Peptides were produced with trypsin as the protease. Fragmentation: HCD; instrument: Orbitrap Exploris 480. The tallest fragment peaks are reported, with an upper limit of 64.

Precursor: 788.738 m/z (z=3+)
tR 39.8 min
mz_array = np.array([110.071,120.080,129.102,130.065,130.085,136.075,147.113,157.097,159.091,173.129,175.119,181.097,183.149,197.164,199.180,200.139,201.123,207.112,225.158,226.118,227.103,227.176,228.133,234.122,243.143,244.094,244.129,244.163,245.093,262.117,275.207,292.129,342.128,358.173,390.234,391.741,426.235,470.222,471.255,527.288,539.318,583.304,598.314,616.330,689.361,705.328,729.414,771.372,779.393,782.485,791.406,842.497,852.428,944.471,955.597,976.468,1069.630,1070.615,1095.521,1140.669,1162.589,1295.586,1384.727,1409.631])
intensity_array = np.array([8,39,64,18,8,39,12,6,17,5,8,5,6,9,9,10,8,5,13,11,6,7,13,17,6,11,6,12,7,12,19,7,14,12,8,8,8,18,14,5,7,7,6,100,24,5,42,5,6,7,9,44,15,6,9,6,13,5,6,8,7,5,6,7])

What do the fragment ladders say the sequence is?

Precursor m/z 788.738 at 3+ works out to 2363.192 Da neutral mass.

The y series goes from the C-terminus, and its starting value is water plus a proton (19.018):
y1 147.113: +128.095 = K
y2 275.207: +128.094 = K
y3 390.234: +115.027 = D
y5 616.330: +226.096 = a gap, perhaps E + P
y6 729.414: +113.084 = L/I
y7 842.497: +113.083 = L/I
y8 955.597: +113.100 = L/I
y9 1069.630: +114.033 = N
y10 1140.669: +71.039 = A
y12 1384.727: +244.058 = a gap, perhaps D + E
Intact peptide (MH+) less the final y ion: 979.47 = an unread stretch

With a proton (1.007) as the starting point, the b ladder from the N-terminus reads:
b 243.143: +242.136 = a gap, perhaps E + L/I, or K + N
b 358.173: +115.030 = D
b 471.255: +113.082 = L/I
b 689.361: +218.106 = a gap, perhaps A + F
b 852.428: +163.067 = Y
b 1095.521: +243.093 = a gap, perhaps D + Q, or E + N, or G + W
b 1295.586: +200.065 = a gap, perhaps A + E, or C + P
b 1409.631: +114.045 = N

Across the two ladders, b 852.428 to the complement of y 1384.727: 128.05 = Q
Across the two ladders, b 1095.521 to the complement of y 1384.727: 115.04 = D
Across the two ladders, b 1095.521 to the complement of y 1140.669: 129.02 = E

Combined: <242.136>DL<218.106>YQDEANLLL<226.096>DKK. These steps give only the mass of each gap. Read L as L or I.

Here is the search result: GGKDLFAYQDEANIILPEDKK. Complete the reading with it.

The gap of 242.136 is GGK, calculated 242.138.
The gap of 218.106 is FA, calculated 218.106.
The gap of 226.096 is PE, calculated 226.095.
Its calculated mass is 2363.201 Da, and the precursor gives 2363.192.

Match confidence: 0.99
Annotation: 120.08 imm F, 129.10 y1-H2O+, 130.09 y1-NH3+, 136.08 imm Y, 147.11 y1+, 199.18 int. II-CO, 200.14 int. NI-CO, 226.12 b3-NH3+, 227.10 int. PE, 227.18 int. II, 228.13 int. NI, 243.14 b3+, 244.09 int. QD, 244.13 int. KD, 275.21 y2+, 292.13 int. YQ, 342.13 int. PED, 358.17 b4+, 390.23 y3+, 470.22 int. PEDK, 471.26 b5+, 598.31 y5-H2O+, 616.33 y5+, 689.36 b7+, 705.33 b13++, 729.41 y6+, 842.50 y7+, 852.43 b8+, 955.60 y8+, 1069.63 y9+, 1095.52 b10+, 1140.67 y10+, 1295.59 b12+, 1384.73 y12+, 1409.63 b13+